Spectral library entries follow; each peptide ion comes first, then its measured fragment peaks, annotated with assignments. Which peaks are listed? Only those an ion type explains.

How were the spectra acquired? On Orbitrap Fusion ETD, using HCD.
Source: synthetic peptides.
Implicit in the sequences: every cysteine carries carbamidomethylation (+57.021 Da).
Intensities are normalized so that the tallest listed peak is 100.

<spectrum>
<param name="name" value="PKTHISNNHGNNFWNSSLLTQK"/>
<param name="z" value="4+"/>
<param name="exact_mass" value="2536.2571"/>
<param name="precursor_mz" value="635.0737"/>
<m_z>110.07 120.08 129.10 147.11 159.09 226.15 251.15 258.14 275.17 376.22 438.88 489.30 587.94 602.39 616.95 649.31 657.82 689.42 717.35 722.35 722.83 731.35 776.45 815.87 824.39 872.49 873.47 881.41 890.49 959.45 1059.55</m_z>
<abundance>9 42 19 17 65 5 5 10 9 27 16 27 5 16 5 12 73 23 34 13 20 100 34 5 27 12 15 15 55 9 5</abundance>
<ann>"imm H" "imm F" "y1-H2O+" "y1+" "imm W" "b2+" "internal HI" "y2-NH3+" "y2+" "y3+" "b12+++" "y4+" "b15+++" "y5+" "b16+++" "b12-NH3++" "b12++" "y6+" "y12-H2O++" "b13-H2O++" "b13-NH3++" "b13++" "y7+" "b14-NH3++" "b14++" "y8-H2O+" "y8-NH3+" "b15++" "y8+" "b17-H2O++" "y9-NH3+"</ann>
</spectrum>
Assignment confidence: very strong

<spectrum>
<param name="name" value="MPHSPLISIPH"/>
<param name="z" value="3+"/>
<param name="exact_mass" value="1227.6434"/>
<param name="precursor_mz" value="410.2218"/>
<m_z>104.05 110.07 156.08 173.13 183.15 201.12 211.14 225.10 235.12 253.13 275.63 280.16 298.18 304.14 322.15 348.15 366.16 366.21 419.20 435.18 435.23 453.19 453.25 532.29 548.32 550.24 566.33 635.33 645.31 663.33 776.46</m_z>
<abundance>12 11 22 5 2 4 2 12 53 100 2 2 3 2 6 5 4 3 2 3 14 8 14 5 1 7 7 4 6 19 1</abundance>
<ann>"imm M" "imm H" "y1+" "internal IS-CO" "internal PL-CO" "internal IS" "internal PL" "internal HS" "y2-H2O+" "y2+" "b5++" "internal SPL-H2O" "internal SPL" "internal PHS-H2O" "internal PHS" "b3-H2O+" "b3+" "y3+" "internal PHSP" "b4-H2O+" "y4-H2O+" "b4+" "y4+" "internal PHSPL" "y5-H2O+" "b5+" "y5+" "a6+" "b6-H2O+" "b6+" "y7+"</ann>
</spectrum>
Assignment confidence: very strong

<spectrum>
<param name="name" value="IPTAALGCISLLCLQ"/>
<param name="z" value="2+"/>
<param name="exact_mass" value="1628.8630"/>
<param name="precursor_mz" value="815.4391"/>
<m_z>101.07 130.05 133.04 147.08 183.15 211.14 242.15 243.14 260.16 261.16 313.19 420.19 454.27 784.40 897.48 966.51 984.52 1097.60</m_z>
<abundance>11 21 22 100 28 23 18 23 68 25 17 18 16 26 53 68 54 62</abundance>
<ann>"imm Q" "y1-NH3+" "imm C(cam)" "y1+" "a2+" "b2+" "y2-H2O+" "y2-NH3+" "y2+" "y2+ isotope" "internal AALG" "y3+" "b5+" "b8+" "b9+" "b10-H2O+" "b10+" "b11+"</ann>
</spectrum>
Assignment confidence: very strong